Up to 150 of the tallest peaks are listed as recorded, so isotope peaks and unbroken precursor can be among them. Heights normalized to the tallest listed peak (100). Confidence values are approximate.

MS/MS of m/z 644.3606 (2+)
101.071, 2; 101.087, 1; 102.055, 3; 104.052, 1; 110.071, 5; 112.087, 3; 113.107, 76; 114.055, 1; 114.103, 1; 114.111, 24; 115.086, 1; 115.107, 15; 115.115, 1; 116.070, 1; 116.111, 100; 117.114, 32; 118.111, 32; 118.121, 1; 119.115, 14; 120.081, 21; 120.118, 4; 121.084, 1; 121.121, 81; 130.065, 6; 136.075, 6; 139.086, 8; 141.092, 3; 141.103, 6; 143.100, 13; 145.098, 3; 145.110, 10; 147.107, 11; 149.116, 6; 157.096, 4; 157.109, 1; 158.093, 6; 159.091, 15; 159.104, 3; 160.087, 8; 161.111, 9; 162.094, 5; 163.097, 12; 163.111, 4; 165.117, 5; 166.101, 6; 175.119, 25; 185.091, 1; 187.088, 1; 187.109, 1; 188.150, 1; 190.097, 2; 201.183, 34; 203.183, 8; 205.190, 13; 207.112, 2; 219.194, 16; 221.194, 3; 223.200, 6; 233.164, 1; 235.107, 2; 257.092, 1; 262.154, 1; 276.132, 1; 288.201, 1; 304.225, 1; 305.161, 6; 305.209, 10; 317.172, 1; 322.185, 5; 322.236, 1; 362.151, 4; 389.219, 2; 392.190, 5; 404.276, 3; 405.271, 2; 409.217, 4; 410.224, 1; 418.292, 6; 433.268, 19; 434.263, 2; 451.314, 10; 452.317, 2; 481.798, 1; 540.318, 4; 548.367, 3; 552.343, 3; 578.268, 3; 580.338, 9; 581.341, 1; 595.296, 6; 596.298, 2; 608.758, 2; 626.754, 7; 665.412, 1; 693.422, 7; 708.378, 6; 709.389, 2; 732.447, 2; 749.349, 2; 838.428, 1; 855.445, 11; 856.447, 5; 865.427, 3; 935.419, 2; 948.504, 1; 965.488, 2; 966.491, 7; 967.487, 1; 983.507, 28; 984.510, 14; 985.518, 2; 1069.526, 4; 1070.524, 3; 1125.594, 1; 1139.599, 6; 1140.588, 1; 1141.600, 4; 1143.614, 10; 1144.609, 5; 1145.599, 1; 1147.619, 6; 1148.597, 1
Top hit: [iTRAQ8plex]-QFLWSFR
Match probability: 99%
Chemical formula: C56[13C]7H90N15[15N]O13 | Calculated mass: 1286.7078 Da | Precursor error: -0.9 ppm | Explained intensity: 57% | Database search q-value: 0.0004 | Measured neutral mass: 1286.707 Da
Assigned peaks:
- y1 +R, 175.119
- y2 +F, 322.185
- y3 +S, 409.217
- y4 +W, 595.296
- y5 +L, 708.378
- y6 +F, 855.445
- b1 +[iTRAQ8plex]-Q, 433.268
- b2 +F, 580.338
- b3 +L, 693.422
- y1-H2O, 157.109
- y1-NH3, 158.093
- y2-NH3, 305.161
- y3-NH3, 392.190
- y4-NH3, 578.268
- y6-NH3, 838.428
- a1, 405.271
- a2, 552.343
- imm Q, 101.071
- imm R-NH3, 112.087
- imm W, 159.091
- cleaved tag, 305.209
- reporter, 113.107
- reporter, 114.103
- reporter, 114.111
- reporter, 115.107
- reporter, 115.115
- reporter, 116.111
- reporter, 117.114
- reporter, 118.111
- reporter, 118.121
- reporter, 119.115
- reporter, 120.118
- reporter, 121.121
- y3 M+1, 410.224
- b2 M+1, 581.341
- y4 M+1, 596.298
- y6 M+1, 856.447

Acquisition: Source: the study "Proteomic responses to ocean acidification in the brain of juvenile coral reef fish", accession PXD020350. Species sampled: Acanthochromis polyacanthus. Sample conditions: material: whole brain; time: juvenile, 5 weeks old; extract: protein, tryptic peptides, SCX fractionated; mixed channels: control and elevated CO2 (short-term, long-term, inter-generational) for sensitive and tolerant parental phenotypes. Proteins were subjected to digestion with trypsin. The instrument was Q Exactive HF.